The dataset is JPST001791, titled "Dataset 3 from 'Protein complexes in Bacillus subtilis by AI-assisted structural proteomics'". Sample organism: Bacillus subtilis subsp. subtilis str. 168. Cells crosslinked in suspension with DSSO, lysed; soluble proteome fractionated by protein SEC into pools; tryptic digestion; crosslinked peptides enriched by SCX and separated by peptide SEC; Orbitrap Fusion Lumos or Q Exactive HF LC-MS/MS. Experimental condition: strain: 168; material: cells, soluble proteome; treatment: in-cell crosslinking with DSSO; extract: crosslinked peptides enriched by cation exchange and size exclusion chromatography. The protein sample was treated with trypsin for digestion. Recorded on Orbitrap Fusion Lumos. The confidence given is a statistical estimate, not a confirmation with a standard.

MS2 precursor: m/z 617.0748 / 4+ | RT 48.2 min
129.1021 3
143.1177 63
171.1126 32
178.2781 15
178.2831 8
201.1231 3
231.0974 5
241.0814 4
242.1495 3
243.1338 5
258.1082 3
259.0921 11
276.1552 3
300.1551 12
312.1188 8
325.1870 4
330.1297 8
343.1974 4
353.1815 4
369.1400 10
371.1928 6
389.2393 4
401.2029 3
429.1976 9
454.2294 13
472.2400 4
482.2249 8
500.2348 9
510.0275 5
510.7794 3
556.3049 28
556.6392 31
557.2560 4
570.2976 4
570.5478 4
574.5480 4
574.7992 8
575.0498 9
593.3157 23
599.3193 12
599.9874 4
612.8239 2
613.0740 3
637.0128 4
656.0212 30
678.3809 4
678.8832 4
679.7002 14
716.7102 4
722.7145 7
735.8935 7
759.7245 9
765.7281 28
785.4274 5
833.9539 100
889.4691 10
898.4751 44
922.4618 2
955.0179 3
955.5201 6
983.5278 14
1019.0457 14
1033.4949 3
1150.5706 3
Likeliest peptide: AVEEAGIEPVDRPEIDVEKIEK
Certainty: 0.99
Monoisotopic mass: 2464.2697 Da
Precursor mass error: +0.2 ppm
Share of listed intensity explained: 84%
Cleavages seen: 13 of 21
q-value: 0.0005
Protein: Trigger factor (tig, P80698)
Taxon: Bacillus subtilis
Neutral mass: 2464.270 Da
Stretches of unproven order: A1-V2, R12-E14, I15-K19, E21-K22
What each peak is:
129.1021 3 y(1)-H2O
143.1177 63 a(2)
171.1126 32 b(2)
178.2781 15 ?
178.2831 8 ?
201.1231 3 ?
231.0974 5 EE-CO internal
241.0814 4 EE-H2O internal
242.1495 3 AGI internal
243.1338 5 IE internal
258.1082 3 EAG internal
259.0921 11 EE internal
276.1552 3 y(2)
300.1551 12 b(3)
312.1188 8 EEA-H2O internal
325.1870 4 y(8)³⁺
330.1297 8 EEA internal
343.1974 4 ?
353.1815 4 ?
369.1400 10 ?
371.1928 6 EAGI internal
389.2393 4 y(3)
401.2029 3 a(4)
429.1976 9 b(4)
454.2294 13 ?
472.2400 4 a(5)
482.2249 8 b(5)-H2O
500.2348 9 b(5)
510.0275 5 ?
510.7794 3 ?
556.3049 28 y(14)³⁺
556.6392 31 y(14)³⁺ isotope
557.2560 4 b(6)
570.2976 4 ?
570.5478 4 ?
574.5480 4 y(20)⁴⁺
574.7992 8 y(20)⁴⁺ isotope
575.0498 9 y(20)⁴⁺ 2nd isotope
593.3157 23 ?
599.3193 12 y(15)³⁺
599.9874 4 ?
612.8239 2 prec-NH3⁴⁺
613.0740 3 prec-NH3⁴⁺ isotope
637.0128 4 y(16)³⁺
656.0212 30 y(17)³⁺
678.3809 4 y(11)²⁺
678.8832 4 y(11)²⁺ isotope
679.7002 14 y(18)³⁺
716.7102 4 ?
722.7145 7 y(19)³⁺
735.8935 7 y(12)²⁺
759.7245 9 ?
765.7281 28 y(20)³⁺
785.4274 5 y(13)²⁺
833.9539 100 y(14)²⁺
889.4691 10 y(15)-H2O²⁺
898.4751 44 y(15)²⁺
922.4618 2 ?
955.0179 3 y(16)²⁺
955.5201 6 y(16)²⁺ isotope
983.5278 14 y(17)²⁺
1019.0457 14 y(18)²⁺
1033.4949 3 ?
1150.5706 3 ?